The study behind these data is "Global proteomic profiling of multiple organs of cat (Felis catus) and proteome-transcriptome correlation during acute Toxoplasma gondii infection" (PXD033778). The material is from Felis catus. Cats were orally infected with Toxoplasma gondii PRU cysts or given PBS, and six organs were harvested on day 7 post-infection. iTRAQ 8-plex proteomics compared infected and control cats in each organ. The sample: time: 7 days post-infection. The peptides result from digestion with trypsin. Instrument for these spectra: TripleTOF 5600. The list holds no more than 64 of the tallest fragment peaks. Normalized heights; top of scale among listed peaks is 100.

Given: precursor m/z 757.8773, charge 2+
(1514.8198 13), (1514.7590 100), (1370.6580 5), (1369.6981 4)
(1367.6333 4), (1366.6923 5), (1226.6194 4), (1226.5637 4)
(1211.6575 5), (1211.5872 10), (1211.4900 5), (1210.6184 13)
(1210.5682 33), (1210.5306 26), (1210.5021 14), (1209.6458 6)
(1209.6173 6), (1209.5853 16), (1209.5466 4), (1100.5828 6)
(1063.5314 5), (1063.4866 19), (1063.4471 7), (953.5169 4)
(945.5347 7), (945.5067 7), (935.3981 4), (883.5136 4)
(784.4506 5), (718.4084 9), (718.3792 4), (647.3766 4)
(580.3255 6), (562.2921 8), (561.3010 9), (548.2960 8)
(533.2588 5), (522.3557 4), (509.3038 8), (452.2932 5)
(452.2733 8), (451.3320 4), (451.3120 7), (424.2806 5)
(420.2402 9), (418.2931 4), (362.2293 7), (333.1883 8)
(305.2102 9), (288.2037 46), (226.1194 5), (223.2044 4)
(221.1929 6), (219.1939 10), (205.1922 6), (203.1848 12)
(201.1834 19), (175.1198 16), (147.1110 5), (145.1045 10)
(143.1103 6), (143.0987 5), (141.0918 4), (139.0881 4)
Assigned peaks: 175.1198 = y1; 333.1883 = y3; 424.2806 = a1; 509.3038 = b2; 1063.4866 = y10; 1514.7590 = precursor
Peptide call: [iTRAQ8plex]-FGALC[Carbamidomethyl]EAETGR (fairly high)
Modifications: an iTRAQ 8-plex tag on the N-terminus and carbamidomethylation on C5
Formula: C57[13C]7H103N18[15N]O21S
Precursor mass error: -6.7 ppm
Intensity explained: 25%
Bonds covered: 4 of 10
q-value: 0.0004
Protein: Agrin (AGRN, A0ABI7YBZ4)
Stretches of unproven order: A3-E8, T9-G10